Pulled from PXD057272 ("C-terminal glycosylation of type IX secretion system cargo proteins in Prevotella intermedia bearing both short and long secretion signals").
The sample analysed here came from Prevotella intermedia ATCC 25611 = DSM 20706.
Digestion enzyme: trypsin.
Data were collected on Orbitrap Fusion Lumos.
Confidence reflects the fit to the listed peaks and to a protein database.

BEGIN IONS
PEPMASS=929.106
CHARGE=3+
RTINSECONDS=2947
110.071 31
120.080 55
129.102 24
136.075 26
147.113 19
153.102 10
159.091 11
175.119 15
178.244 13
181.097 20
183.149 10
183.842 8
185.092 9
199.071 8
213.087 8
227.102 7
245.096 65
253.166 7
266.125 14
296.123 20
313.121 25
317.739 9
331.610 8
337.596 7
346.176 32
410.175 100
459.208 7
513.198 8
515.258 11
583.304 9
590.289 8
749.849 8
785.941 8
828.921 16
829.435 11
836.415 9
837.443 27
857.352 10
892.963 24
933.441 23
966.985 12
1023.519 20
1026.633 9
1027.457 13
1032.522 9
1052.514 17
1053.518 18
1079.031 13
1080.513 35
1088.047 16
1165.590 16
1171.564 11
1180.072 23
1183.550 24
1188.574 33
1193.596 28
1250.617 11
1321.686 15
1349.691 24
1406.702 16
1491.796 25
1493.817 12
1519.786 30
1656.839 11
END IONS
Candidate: LRDTFGENFIGVGIHQFNQSDPM(ox)F (98%)
Formula: C125H181N33O38S | Calculated mass: 2784.2966 Da | Peptide ends: one end was not made by the enzyme
Labelled peaks: y_2 313.121; y_3 410.175; b_8 933.441; b_9 1080.513; b_10 1193.596; b_11 1250.617; b_12 1349.691; b_13 1406.702; b_14 1519.786; b_15 1656.839; b_15^2+ 828.921; b_16^2+ 892.963; b_18^2+ 1023.519; b_21^2+ 1188.574; y_3-64 346.176; b_2-17 253.166; b_19-17^2+ 1079.031; b_21-17^2+ 1180.072; a_9 1052.514; a_12 1321.686; a_14 1491.796; int. DP-28 185.092; int. DP 213.087; int. PM(ox) 245.096; int. HQ 266.125; imm. H 110.071; imm. F 120.080; a_9 13C 1053.518